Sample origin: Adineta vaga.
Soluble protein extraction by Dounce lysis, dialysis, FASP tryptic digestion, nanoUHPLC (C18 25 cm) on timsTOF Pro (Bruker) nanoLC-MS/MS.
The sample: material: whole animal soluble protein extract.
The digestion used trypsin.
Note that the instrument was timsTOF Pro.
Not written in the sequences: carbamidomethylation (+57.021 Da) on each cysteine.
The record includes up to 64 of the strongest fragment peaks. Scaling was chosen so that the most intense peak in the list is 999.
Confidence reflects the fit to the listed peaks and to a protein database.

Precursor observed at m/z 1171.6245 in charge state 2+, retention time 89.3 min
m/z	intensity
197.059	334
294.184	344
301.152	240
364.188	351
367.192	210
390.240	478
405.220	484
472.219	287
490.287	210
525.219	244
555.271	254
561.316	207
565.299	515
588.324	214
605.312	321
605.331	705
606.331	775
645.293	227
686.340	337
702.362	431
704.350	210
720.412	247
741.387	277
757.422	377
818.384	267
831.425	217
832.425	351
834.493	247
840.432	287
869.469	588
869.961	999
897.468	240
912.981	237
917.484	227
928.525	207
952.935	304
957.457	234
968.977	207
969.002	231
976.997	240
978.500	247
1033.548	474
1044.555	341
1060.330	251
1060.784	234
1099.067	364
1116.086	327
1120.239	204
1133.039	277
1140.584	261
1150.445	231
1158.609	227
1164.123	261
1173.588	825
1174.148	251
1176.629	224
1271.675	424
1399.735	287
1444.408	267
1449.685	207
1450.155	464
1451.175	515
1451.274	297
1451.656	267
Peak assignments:
294.18 y2
390.24 b3
565.30 y5
605.33 b5
702.36 y6
831.43 b7
869.47 y15++
912.98 y16++
928.53 y8
977.00 y17++
1033.55 y18++
1140.58 y10-NH3
Proposed sequence: LYLQSPELQLNDLLHEAAFK
Assignment confidence: fairly high
Modifications: none | Formula: C108H168N26O32 | Calculated mass: 2341.2318 Da | Mass error: +1.1 ppm | Explained intensity: 22% | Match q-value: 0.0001